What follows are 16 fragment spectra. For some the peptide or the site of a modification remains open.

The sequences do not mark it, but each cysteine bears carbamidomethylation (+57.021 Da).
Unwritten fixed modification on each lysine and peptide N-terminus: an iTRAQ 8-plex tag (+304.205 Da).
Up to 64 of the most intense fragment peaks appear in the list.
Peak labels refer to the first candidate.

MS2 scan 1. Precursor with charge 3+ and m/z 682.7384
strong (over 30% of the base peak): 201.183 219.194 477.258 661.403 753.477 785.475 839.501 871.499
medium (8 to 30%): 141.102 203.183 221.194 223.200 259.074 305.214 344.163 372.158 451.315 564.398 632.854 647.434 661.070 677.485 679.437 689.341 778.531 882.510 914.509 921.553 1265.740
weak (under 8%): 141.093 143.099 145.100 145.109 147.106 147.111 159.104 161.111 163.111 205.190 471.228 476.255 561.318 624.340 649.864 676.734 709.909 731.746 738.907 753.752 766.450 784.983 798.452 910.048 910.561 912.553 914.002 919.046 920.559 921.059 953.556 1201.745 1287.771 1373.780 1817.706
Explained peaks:
- tag ion, 305.214
- y1, 451.315
- b2, 477.258
- b5^2+, 561.318
- y2, 564.398
- y6-64^2+, 647.434
- parent-64^3+, 661.403
- parent-18^3+, 676.734
- y3, 677.485
- y6^2+, 679.437
- b4, 689.341
- y8-64^2+, 753.477
- y4, 778.531
- y8^2+, 785.475
- b9^2+, 798.452
Proposed peptide: GDPDKM(ox)TIIK
Confidence: confident, 99%
Modified residues: oxidation on M6
Intensity explained: 45%

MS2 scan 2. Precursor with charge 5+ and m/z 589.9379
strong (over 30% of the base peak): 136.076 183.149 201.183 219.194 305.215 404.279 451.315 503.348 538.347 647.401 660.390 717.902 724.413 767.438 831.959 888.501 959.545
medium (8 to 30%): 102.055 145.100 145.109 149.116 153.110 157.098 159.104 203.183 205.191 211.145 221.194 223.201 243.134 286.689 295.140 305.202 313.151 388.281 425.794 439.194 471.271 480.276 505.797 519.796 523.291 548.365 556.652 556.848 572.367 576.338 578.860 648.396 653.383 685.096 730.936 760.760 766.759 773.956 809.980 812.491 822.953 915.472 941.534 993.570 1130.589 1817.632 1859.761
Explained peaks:
- imm E, 102.055
- imm Y, 136.076
- int(PI-28), 183.149
- int(PI), 211.145
- int(IE), 243.134
- tag ion, 305.215
- int(PGGT), 313.151
- b1, 404.279
- y1, 451.315
- b2, 503.348
- int(PGGTPI), 523.291
- y2, 538.347
- b3-18, 572.367
- y5^2+, 578.860
- b4, 647.401
- b4 M+1, 648.396
- int(YKG), 653.383
- y6^2+, 660.390
- y7^2+, 717.902
- y4, 724.413
- y16^3+, 766.759
- y8^2+, 767.438
- y9-18^2+, 822.953
- y9^2+, 831.959
- y10^2+, 888.501
- b8-18, 941.534
- b8, 959.545
- y12^2+, 993.570
Proposed peptide: VVSGPGGTPIIEVDYKGESK selected as M+1
Confidence: confident, 99%
Modified residues: only the fixed ones
Intensity explained: 63%

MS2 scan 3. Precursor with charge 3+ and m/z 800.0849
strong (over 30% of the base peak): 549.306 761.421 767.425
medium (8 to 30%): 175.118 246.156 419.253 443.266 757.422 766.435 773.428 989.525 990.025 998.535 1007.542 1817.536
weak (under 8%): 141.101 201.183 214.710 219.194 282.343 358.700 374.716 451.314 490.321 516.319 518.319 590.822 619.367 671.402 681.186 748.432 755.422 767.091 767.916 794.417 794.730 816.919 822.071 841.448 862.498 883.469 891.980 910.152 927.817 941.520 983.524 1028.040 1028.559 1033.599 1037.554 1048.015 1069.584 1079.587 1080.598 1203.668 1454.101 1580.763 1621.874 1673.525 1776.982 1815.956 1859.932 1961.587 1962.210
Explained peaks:
- y1, 175.118
- y2, 246.156
- b1, 419.253
- y7^2+, 443.266
- a2, 490.321
- b2, 518.319
- y9^2+, 549.306
- y10-98^2+, 590.822
- b3, 619.367
- b4-18, 748.432
- b4, 766.435
- parent-98^3+, 767.425
- y14-98^2+, 767.916
- parent-17^3+, 794.417
- y14^2+, 816.919
- y15-98^2+, 841.448
- y17-98^2+, 941.520
- y8-17, 983.524
- b16-98^2+, 1028.040
- b16-98^2+ M+1, 1028.559
- b7, 1033.599
- y9-18, 1079.587
- y9-17, 1080.598
- b9-98, 1203.668
Proposed peptide: NVTFPVAST(ph)PDRIIQEAR
Confidence: fairly confident, 95%
Modified residues: phosphorylation on T9
Intensity explained: 55%

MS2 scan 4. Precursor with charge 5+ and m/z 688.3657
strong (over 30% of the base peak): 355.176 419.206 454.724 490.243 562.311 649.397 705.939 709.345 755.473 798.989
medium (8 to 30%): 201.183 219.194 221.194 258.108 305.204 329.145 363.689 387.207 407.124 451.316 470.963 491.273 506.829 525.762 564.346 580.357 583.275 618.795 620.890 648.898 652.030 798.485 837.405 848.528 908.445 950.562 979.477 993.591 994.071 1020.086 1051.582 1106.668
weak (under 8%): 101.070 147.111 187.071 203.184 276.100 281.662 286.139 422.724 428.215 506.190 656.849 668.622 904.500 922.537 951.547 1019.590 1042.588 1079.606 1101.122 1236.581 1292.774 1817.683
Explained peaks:
- imm Q, 101.070
- int(AD), 187.071
- int(AAD), 258.108
- int(M(ox)Q), 276.100
- int(DAV), 286.139
- int(AAAD), 329.145
- int(DSGM(ox)), 407.124
- y1, 451.316
- y7^3+, 470.963
- b2, 491.273
- y3^2+, 506.829
- b3, 562.311
- y4^2+, 564.346
- y2, 580.357
- y5^2+, 620.890
- y6^2+, 649.397
- y7^2+, 705.939
- b4, 709.345
- y8^2+, 755.473
- y9^2+, 798.989
- b5, 837.405
- y10^2+, 848.528
- b6, 908.445
- y12^2+, 950.562
- b7, 979.477
- y13^2+, 994.071
- y14-64^2+, 1019.590
- y14-64^2+ M+1, 1020.086
- y14-18^2+, 1042.588
- y14^2+, 1051.582
- y15^2+, 1101.122
- b10, 1236.581
Proposed peptide: GEAM(ox)QAAADAVDSGM(ox)VSVIGLDKEK selected as M+1
Confidence: confident, 99%
Modified residues: oxidation on M4 and oxidation on M15
Intensity explained: 57%

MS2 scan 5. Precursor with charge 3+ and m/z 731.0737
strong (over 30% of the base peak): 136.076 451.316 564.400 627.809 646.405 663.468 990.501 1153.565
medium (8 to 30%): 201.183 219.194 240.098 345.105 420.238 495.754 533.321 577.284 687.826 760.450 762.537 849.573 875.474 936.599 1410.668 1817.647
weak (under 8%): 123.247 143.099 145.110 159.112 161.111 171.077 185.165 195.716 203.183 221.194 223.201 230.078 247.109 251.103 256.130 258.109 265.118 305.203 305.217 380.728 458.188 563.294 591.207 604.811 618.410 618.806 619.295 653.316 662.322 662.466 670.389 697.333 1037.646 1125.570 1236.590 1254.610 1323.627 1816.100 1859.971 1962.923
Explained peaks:
- imm Y, 136.076
- int(ND), 230.078
- int(YT-18), 247.109
- int(YT), 265.118
- tag ion, 305.217
- int(NDD), 345.105
- b1, 420.238
- y1, 451.316
- int(LNDD), 458.188
- b2, 533.321
- y2, 564.400
- a3, 618.410
- b3, 646.405
- y3, 663.468
- b4, 760.450
- y4, 762.537
- y5, 849.573
- b5, 875.474
- y6, 936.599
- b6, 990.501
- y7, 1037.646
- a7, 1125.570
- b7, 1153.565
- b8-18, 1236.590
- b8, 1254.610
- b9-18, 1323.627
- b10-18, 1410.668
Proposed peptide: DLLNDDYTSSVVLK selected as M+1
Confidence: confident, 99%
Modified residues: only the fixed ones
Intensity explained: 72%

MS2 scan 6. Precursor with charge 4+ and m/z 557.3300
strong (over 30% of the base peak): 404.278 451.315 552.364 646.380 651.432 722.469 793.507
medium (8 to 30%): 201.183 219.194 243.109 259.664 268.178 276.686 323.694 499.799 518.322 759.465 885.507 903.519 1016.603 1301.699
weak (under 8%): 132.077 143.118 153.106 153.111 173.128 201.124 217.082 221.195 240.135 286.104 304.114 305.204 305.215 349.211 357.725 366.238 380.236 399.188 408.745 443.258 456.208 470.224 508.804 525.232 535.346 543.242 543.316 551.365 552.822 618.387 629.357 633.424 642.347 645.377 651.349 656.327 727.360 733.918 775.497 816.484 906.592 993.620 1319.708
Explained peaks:
- int(SI-28), 173.128
- int(SI), 201.124
- int(SE), 217.082
- int(NQ), 243.109
- y2^2+, 276.686
- int(SES-18), 286.104
- int(SES), 304.114
- tag ion, 305.215
- b1, 404.278
- y1, 451.315
- b2, 518.322
- y2, 552.364
- parent-17^4+, 552.822
- a3, 618.387
- b3-17, 629.357
- y3-18, 633.424
- b3, 646.380
- y3, 651.432
- y4, 722.469
- y12^2+, 733.918
- b4, 759.465
- y5-18, 775.497
- y5, 793.507
- b5, 816.484
- b6-18, 885.507
- b6, 903.519
- y6, 906.592
- y7, 993.620
- b7, 1016.603
- b10-18, 1301.699
- b10, 1319.708
Proposed peptide: VNQIGSISESIAAVTK selected as M+1
Confidence: confident, 99%
Modified residues: only the fixed ones
Intensity explained: 72%

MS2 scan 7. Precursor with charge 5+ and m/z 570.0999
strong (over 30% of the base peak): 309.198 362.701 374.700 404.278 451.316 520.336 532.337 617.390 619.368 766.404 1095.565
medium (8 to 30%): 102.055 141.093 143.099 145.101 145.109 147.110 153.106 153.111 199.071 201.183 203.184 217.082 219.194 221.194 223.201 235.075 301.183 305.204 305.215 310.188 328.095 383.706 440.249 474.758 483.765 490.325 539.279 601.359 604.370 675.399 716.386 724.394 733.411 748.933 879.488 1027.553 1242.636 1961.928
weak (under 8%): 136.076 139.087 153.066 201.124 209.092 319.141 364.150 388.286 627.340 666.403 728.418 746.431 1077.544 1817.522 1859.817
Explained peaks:
- imm E, 102.055
- tag ion, 305.215
- y3^2+, 362.701
- int(SEF), 364.150
- b1, 404.278
- y1, 451.316
- b2, 532.337
- b3-18, 601.359
- b3, 619.368
- int(KEP(ox)), 675.399
- y3, 724.394
- b4, 766.404
- b5, 879.488
- b7-18, 1077.544
- b7, 1095.565
- b8, 1242.636
Proposed peptide: VQSM(ox)LSEFFN(deam)GKEP(ox)CK
Confidence: leaning, 80%
Close rivals: VQSM(ox)LSEFFNGKEP(ox)CK selected as M+1 (doubtful, 5%)

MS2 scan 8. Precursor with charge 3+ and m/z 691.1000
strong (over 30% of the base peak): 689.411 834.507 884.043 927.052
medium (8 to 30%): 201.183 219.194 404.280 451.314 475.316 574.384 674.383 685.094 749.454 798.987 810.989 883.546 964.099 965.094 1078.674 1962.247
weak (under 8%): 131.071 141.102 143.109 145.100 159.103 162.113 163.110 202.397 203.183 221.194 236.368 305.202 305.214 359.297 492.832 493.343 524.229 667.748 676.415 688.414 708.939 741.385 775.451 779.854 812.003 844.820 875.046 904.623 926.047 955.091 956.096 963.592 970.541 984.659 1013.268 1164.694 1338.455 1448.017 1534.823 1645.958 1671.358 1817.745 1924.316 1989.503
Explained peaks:
- tag ion, 305.214
- b1, 404.280
- y1, 451.314
- b2, 475.316
- y3^2+, 492.832
- b3, 574.384
- parent-18^3+, 685.094
- b4, 689.411
- y8^2+, 749.454
- y9^2+, 798.987
- b10^2+, 810.989
- y10^2+, 834.507
- b7-18, 970.541
- y3, 984.659
Proposed peptide: VAVDPTTVTKK
Confidence: confident, 99%
Modified residues: only the fixed ones
Intensity explained: 34%

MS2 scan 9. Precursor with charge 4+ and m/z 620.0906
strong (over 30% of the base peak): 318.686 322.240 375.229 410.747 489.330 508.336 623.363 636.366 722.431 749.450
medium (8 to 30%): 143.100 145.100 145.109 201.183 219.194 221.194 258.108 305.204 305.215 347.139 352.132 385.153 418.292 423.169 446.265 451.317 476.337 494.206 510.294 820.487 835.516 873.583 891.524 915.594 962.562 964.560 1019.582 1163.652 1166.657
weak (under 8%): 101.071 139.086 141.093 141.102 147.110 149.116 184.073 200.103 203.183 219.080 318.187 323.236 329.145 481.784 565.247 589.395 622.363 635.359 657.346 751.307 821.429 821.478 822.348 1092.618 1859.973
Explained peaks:
- imm Q, 101.071
- int(AQ), 200.103
- int(AM(ox)), 219.080
- int(QE), 258.108
- tag ion, 305.215
- int(AQE), 329.145
- int(M(ox)AQ), 347.139
- int(GFM(ox)), 352.132
- b1, 418.292
- int(AGFM(ox)), 423.169
- y1, 451.317
- b2, 489.330
- int(FM(ox)AQ), 494.206
- y2, 508.336
- y3, 623.363
- b3, 636.366
- y4, 722.431
- b4, 749.450
- b5, 820.487
- b5 M+1, 821.478
- y5, 835.516
- b6, 891.524
- b7, 962.562
- y6, 964.560
- b8, 1019.582
- y7, 1092.618
- y8, 1163.652
- b9, 1166.657
Proposed peptide: LAM(ox)LAAAGFM(ox)AQELVDGK selected as M+1
Confidence: confident, 99%
Modified residues: oxidation on M3 and oxidation on M10
Intensity explained: 55%

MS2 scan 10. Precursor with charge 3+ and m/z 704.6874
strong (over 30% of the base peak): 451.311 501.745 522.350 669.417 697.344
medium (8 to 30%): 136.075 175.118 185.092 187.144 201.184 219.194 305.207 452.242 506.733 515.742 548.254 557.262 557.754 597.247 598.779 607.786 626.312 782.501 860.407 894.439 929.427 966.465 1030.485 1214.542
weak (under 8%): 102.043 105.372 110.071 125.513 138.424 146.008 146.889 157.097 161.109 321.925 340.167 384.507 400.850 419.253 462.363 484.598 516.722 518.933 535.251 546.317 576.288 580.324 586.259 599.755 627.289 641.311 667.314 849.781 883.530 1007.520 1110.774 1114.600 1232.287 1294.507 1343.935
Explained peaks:
- imm Y, 136.075
- tag ion, 305.207
- y1, 451.311
- b1, 452.242
- y2, 522.350
- b3, 626.312
- y3, 669.417
- b4, 697.344
- y4, 782.501
- b5, 860.407
- y5, 883.530
- b6-98, 929.427
- b7-98, 1030.485
Proposed peptide: M(ox)SSAYS(ph)TTTLFAK
Confidence: leaning, 70%
Close rivals: M(ox)SSAYST(ph)TTLFAK (doubtful, 25%)

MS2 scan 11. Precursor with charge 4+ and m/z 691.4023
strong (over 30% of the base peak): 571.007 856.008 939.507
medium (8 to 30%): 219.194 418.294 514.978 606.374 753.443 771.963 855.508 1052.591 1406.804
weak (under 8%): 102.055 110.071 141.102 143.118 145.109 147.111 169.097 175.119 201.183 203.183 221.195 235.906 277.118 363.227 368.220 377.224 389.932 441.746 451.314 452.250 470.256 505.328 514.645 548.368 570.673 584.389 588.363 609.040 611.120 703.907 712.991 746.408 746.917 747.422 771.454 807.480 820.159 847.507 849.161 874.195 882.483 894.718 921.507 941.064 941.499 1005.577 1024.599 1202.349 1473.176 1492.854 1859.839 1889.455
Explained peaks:
- imm E, 102.055
- int(PA-28), 141.102
- int(PA), 169.097
- y1, 175.119
- int(FE), 277.118
- y4^3+, 389.932
- b1, 418.294
- b2, 505.328
- y7^3+, 514.978
- y9^3+, 571.007
- y4^2+, 584.389
- b3-18, 588.363
- b3, 606.374
- b4, 753.443
- y7^2+, 771.963
- y8^2+, 807.480
- y9^2+, 856.008
- b5, 882.483
- b6-18, 921.507
- b6, 939.507
- y11^2+, 941.064
- y12^2+, 1005.577
- a7, 1024.599
- b7, 1052.591
Proposed peptide: LSTFEGIPAPYDKQKR
Confidence: confident, 99%
Modified residues: only the fixed ones
Intensity explained: 72%

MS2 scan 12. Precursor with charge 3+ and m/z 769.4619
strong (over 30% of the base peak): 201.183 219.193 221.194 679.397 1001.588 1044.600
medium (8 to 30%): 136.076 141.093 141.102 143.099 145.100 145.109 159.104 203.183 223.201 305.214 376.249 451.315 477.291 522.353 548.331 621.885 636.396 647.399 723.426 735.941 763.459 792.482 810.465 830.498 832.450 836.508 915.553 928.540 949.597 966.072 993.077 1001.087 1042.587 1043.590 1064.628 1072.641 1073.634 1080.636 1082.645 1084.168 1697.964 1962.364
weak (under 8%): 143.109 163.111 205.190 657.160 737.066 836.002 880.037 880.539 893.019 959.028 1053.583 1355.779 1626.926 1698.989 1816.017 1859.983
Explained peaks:
- imm Y, 136.076
- tag ion, 305.214
- b1, 376.249
- y1, 451.315
- b2, 477.291
- y2, 522.353
- b3, 548.331
- b6^2+, 621.885
- y3, 636.396
- b4, 647.399
- b7^2+, 679.397
- y4, 723.426
- b8^2+, 735.941
- parent-18^3+, 763.459
- b9^2+, 792.482
- b5, 810.465
- y9^2+, 830.498
- b10^2+, 836.002
- y5, 836.508
- y10^2+, 880.037
- y10^2+ M+1, 880.539
- b11^2+, 893.019
- y11^2+, 915.553
- b12^2+, 928.540
- y6, 949.597
- y12^2+, 966.072
- y7, 1064.628
Proposed peptide: ATAVYKDLLSNAK
Confidence: confident, 99%
Modified residues: only the fixed ones
Intensity explained: 43%

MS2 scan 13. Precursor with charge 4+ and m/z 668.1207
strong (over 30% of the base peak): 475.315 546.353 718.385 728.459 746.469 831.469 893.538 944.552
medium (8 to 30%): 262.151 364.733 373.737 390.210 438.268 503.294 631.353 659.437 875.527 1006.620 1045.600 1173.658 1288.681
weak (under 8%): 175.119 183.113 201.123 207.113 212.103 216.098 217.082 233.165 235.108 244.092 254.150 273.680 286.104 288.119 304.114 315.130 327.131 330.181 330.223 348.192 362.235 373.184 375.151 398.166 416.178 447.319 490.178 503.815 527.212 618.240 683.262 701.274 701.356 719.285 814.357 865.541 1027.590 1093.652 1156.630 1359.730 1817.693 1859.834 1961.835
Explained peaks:
- y1, 175.119
- int(IS-18), 183.113
- int(IS), 201.123
- int(SF-28), 207.113
- int(SQ), 216.098
- int(SE), 217.082
- int(SF), 235.108
- int(DQ), 244.092
- y2, 262.151
- int(SSE-18), 286.104
- int(SEA), 288.119
- int(SSE), 304.114
- int(ADQ), 315.130
- int(ISF-18), 330.181
- int(ISF), 348.192
- b1, 362.235
- y3-17, 373.184
- int(SSEA), 375.151
- y3, 390.210
- int(ADQT), 416.178
- a2, 447.319
- b2, 475.315
- y4, 503.294
- b3, 546.353
- y5, 631.353
- b4, 659.437
- y6-17, 701.356
- y6, 718.385
- b5-18, 728.459
- b5, 746.469
- y7, 831.469
- a6, 865.541
- b6-18, 875.527
- b6, 893.538
- y8, 944.552
- b7, 1006.620
- y9-18, 1027.590
- y9, 1045.600
- b8, 1093.652
- y10-17, 1156.630
- y10, 1173.658
- y11, 1288.681
- y12, 1359.730
Proposed peptide: GIAISFISSEADQTILSQIQSR selected as M+1
Confidence: confident, 99%
Modified residues: only the fixed ones
Intensity explained: 84%

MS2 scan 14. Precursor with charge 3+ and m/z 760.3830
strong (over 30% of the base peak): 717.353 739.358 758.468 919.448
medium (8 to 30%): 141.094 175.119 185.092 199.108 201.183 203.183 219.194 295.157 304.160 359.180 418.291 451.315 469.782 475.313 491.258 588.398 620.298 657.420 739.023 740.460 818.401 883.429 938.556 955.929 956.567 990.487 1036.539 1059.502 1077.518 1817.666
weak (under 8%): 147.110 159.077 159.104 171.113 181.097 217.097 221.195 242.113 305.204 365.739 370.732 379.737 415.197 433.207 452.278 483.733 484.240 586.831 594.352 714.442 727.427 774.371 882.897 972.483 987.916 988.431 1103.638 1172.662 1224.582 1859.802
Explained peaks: no ion series assigned
Proposed peptide: unassigned

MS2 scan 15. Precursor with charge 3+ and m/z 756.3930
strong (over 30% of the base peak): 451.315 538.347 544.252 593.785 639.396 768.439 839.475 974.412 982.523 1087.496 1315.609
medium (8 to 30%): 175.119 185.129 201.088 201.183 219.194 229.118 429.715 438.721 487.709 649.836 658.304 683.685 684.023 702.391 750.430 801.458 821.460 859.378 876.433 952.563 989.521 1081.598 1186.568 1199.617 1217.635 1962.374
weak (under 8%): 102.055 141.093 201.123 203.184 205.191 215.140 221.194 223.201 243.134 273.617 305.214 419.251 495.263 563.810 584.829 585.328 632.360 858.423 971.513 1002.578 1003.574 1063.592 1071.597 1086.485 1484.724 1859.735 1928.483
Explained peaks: no ion series assigned
Proposed peptide: none found

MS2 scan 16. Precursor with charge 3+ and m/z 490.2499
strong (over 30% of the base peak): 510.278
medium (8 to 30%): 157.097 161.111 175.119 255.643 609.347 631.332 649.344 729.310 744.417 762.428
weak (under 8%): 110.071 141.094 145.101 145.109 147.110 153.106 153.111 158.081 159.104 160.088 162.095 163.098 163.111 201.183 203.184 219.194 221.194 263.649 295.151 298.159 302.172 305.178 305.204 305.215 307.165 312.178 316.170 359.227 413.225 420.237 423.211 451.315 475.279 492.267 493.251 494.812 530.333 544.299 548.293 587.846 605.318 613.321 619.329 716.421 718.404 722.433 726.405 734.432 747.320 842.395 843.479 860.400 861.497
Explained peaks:
- imm H, 110.071
- y1, 175.119
- y4^2+, 255.643
- y2-17, 295.151
- y5^2+, 305.178
- tag ion, 305.215
- y2, 312.178
- y3, 413.225
- b2-98, 475.279
- y4-18, 492.267
- y4-17, 493.251
- y4, 510.278
- y5, 609.347
- b4-98, 649.344
- y6, 722.433
- b4-18, 729.310
- b4, 747.320
- b5-98, 762.428
- b5-18, 842.395
- b5, 860.400
- b6-98, 861.497
Proposed peptide: TS(ph)SSLVPTHR
Confidence: tentative, 60%
Close rivals: T(ph)SSSLVPTHR (doubtful, 20%); TSS(ph)SLVPTHR (doubtful, 10%); TSSS(ph)LVPTHR (doubtful, 5%)

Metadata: The sample was taken from Phaeodactylum tricornutum. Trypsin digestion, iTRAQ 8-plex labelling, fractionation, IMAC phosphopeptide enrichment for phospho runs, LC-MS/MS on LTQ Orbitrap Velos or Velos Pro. The instrument in this experiment was LTQ Orbitrap Velos.